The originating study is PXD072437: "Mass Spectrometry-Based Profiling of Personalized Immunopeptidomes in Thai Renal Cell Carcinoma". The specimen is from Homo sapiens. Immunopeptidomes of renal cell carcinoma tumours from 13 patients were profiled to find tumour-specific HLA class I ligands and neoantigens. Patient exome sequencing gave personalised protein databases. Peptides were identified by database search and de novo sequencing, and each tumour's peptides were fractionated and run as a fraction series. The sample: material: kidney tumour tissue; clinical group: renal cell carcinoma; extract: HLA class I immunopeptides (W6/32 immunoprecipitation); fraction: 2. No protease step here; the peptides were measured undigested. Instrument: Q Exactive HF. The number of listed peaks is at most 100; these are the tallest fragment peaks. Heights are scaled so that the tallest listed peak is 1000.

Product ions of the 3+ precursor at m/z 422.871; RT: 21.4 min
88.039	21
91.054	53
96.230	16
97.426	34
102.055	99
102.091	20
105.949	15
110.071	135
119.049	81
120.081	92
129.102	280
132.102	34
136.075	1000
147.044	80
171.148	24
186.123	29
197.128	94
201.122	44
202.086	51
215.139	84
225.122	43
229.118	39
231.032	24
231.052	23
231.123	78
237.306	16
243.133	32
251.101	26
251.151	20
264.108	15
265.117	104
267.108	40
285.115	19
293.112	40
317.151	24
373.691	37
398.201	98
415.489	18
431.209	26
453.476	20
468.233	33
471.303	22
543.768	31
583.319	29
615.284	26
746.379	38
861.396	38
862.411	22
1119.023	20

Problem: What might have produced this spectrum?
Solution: YELDYGKHEL
Match confidence: 99%

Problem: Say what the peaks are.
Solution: D immonium 88.039 | E immonium 102.055 | H immonium 110.071 | y1 132.102 | Y immonium 136.075 | int. GK 186.123 | int. LD-28 201.122 | int. LD 229.118 | y2-18 243.133 | a2 265.117 | int. HE 267.108 | b2 293.112 | y6^2 373.691 | y3 398.201 | y7^2 431.209 | y9-17^2 543.768 | y5 583.319 | y6 746.379 | y7 861.396

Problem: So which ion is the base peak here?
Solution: m/z 136.075: Y immonium, the immonium ion of tyrosine.

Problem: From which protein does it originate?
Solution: Tudor domain-containing protein 7 (TDRD7, Q8NHU6), residues 990 to 999.

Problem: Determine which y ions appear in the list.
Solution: y1, y3, y5, y6 and y7.

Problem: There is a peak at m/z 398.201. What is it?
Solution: m/z 398.201 is assigned as y3, that is, the last 3 residues (HEL), charge 1+.